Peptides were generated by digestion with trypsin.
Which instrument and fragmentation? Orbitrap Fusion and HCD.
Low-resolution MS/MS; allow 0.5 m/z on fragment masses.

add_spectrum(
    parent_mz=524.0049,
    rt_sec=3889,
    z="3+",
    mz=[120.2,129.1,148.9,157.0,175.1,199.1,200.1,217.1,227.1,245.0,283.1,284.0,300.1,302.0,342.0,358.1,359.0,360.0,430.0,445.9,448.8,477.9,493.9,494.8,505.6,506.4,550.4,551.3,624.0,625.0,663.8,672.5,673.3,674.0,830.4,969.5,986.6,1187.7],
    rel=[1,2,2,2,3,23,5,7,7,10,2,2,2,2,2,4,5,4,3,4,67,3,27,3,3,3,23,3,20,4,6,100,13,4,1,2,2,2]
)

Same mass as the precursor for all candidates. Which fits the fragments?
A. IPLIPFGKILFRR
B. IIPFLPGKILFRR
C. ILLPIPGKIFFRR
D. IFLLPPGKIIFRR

Answer: B (IIPFLPGKILFRR).

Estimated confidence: 99%
Marked peaks:
  120.2 Imm-F
  157.0 y1-H2O
  175.1 y1
  199.1 a2
  227.1 b2
  448.8 y11 3+
  493.9 y8 2+
  550.4 y9 2+
  624.0 y10 2+
  672.5 y11 2+
  969.5 y8-NH3
  986.6 y8